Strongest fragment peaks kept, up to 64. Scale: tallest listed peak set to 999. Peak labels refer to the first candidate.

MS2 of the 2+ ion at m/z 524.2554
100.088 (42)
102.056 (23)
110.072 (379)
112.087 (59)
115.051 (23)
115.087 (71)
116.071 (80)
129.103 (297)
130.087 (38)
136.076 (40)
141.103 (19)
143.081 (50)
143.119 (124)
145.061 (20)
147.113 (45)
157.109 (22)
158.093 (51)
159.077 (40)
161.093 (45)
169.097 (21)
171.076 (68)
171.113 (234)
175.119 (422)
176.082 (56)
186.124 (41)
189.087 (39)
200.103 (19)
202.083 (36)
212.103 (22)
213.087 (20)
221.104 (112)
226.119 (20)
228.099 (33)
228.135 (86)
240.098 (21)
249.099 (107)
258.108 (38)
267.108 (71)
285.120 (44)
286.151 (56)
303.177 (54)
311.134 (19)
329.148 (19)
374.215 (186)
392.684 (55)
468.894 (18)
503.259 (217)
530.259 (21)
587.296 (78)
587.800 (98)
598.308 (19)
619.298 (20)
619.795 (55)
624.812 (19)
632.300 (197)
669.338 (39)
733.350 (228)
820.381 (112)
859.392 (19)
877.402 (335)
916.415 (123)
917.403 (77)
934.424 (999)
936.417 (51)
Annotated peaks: {"175.119": "y1 +R", "303.177": "y2 +Q", "374.215": "y3 +A", "503.259": "y4 +E", "632.300": "y5 +E", "733.350": "y6 +T", "820.381": "y7 +S", "877.402": "y8 +G", "934.424": "y9 +G", "171.113": "b2 +IG", "228.135": "b3 +G", "157.109": "y1-H2O", "158.093": "y1-NH3", "286.151": "y2-NH3", "859.392": "y8-H2O", "916.415": "y9-H2O", "917.403": "y9-NH3", "143.119": "a2", "115.051": "internal-GG", "145.061": "internal-GS", "161.093": "internal-ST-CO", "171.076": "internal-ST-H2O", "189.087": "internal-ST", "200.103": "internal-AQ", "202.083": "internal-GGS", "311.134": "internal-EAQ-H2O", "329.148": "internal-EAQ", "102.056": "immonium E", "112.087": "immonium R-NH3"}
Sequence: IGGSTEEAQR (confidence 99%)
Formula: C41H70N14O18; Calculated monoisotopic mass: 1046.4993 Da; Mass error: -2.9 ppm; Taxon: Neurospora crassa; Neutral mass: 1046.496 Da

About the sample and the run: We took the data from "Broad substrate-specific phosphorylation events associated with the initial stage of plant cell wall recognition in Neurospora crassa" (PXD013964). The biological source of the sample is Neurospora crassa. Mycelia lysed, reduced, alkylated, trypsin digested, C18 desalted; 200 µg peptides enriched for phosphopeptides by Fe3+-NTA IMAC; label-free LC-MS/MS on Q Exactive (HF) for global and phospho-proteome. The sample: strain: FGSC 2489; genotype: wild type; medium: Vogel's salts, pre-grown on 2% sucrose; treatment: D-galacturonic acid + L-rhamnose; dose: 1 mM each; time: 2 minute. Enzyme: trypsin.